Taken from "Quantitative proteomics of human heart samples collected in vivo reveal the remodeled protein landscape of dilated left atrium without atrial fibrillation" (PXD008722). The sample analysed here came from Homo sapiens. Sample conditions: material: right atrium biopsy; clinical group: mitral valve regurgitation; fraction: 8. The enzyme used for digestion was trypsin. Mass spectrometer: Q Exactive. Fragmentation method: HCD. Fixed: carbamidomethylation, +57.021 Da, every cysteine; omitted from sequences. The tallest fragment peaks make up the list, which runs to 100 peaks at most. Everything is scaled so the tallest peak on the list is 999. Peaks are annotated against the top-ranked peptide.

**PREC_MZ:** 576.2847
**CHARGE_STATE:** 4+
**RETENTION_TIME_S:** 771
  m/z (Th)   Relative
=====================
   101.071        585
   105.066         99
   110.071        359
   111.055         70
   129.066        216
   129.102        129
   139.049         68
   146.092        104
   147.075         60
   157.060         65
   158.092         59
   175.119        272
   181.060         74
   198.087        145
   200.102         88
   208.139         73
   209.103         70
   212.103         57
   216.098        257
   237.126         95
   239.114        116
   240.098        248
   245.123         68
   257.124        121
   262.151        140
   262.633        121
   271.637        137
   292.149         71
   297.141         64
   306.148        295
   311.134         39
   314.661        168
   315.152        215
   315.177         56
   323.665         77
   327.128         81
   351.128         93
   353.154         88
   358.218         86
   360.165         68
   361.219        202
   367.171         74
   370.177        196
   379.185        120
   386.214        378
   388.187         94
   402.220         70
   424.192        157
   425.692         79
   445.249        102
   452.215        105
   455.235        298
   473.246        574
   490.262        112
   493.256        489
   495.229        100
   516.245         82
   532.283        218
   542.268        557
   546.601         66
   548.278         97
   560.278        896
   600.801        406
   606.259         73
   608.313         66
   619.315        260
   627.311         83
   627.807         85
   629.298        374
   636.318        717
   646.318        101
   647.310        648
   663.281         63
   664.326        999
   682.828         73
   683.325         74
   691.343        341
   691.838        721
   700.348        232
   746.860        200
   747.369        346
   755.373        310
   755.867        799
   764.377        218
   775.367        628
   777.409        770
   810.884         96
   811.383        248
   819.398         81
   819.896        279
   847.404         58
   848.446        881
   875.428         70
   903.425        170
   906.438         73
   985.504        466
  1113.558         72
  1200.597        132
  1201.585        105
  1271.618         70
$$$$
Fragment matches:
175.12	y1
262.15	y2
361.22	y3
490.26	y4
664.33	y6
777.41	y7
848.45	y8
985.50	y9
493.26	y9^2
1113.56	y10
1200.60	y11
600.80	y11^2
636.32	y12^2
700.35	y13^2
764.38	y14^2
315.18	b3
158.09	b3^2
386.21	b4
473.25	b5
237.13	b5^2
560.28	b6
647.31	b7
775.37	b8
388.19	b8^2
903.43	b9
452.22	b9^2
516.25	b10^2
819.90	b16^2
245.12	y2-17
646.32	y6-18
548.28	y10-18^2
627.31	y12-18^2
627.81	y12-17^2
691.34	y13-18^2
691.84	y13-17^2
755.37	y14-18^2
755.87	y14-17^2
819.40	y15-18^2
906.44	y17-18^2
455.24	b5-18
542.27	b6-18
271.64	b6-18^2
629.30	b7-18
315.15	b7-18^2
379.19	b8-18^2
811.38	b16-17^2
358.22	a4
445.25	a5
532.28	a6
619.32	a7
747.37	a8
875.43	a9
198.09	int. SQ-18
200.10	int. QA
209.10	int. HA
216.10	int. SQ
257.12	int. QQ
353.15	int. SQH
424.19	int. ASQH
101.07	Q immonium
110.07	H immonium
First choice: RASASSSQQQASQHALSSEVSR [very strong]
Modified residues: none
Chemical formula: C90H152N34O37
Calculated monoisotopic mass: 2301.1058 Da
Error: +1.7 ppm
Cleavages seen: 18 of 21
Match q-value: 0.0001
Source protein: Myomesin-1 (MYOM1, P52179)
Position in protein: 63-84
Organism: Homo sapiens
Measured neutral mass: 2301.110 Da
Residues whose order the peaks leave open: R1-S3